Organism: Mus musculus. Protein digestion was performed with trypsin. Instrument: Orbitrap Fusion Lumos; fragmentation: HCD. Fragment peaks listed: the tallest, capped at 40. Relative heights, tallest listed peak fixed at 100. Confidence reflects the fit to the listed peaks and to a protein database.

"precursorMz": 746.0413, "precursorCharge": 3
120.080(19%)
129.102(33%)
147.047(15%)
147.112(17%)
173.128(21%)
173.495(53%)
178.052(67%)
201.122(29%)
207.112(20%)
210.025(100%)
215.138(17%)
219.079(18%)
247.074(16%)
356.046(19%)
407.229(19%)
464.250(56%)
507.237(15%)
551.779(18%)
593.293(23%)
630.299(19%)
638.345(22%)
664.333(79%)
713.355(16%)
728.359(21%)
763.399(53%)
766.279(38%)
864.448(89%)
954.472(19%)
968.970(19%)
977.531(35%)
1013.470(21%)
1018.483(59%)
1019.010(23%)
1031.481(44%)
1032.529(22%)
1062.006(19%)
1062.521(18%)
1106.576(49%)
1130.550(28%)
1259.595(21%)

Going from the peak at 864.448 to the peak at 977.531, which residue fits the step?
The peaks are 113.083 apart, matching leucine or isoleucine (L/I) with residue mass 113.084.

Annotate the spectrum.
[(147.112, "y1"), (407.229, "y3"), (464.250, "y4"), (593.293, "y5"), (664.333, "y6"), (763.399, "y7"), (864.448, "y8"), (977.531, "y9"), (1106.576, "y10"), (968.970, "y18++"), (1018.483, "y19++"), (1062.006, "y20++"), (201.122, "b2"), (1031.481, "b10"), (1130.550, "b11"), (1259.595, "b12"), (630.299, "b12++"), (129.102, "y1-H2O"), (1013.470, "b10-H2O"), (507.237, "b10-H2O++"), (728.359, "b14-H2O++"), (173.128, "a2"), (215.138, "internal LT")]

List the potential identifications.
LSVSGRDDNSVELTVAEGPYK (99%)

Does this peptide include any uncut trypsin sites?
It contains 1, located after R6.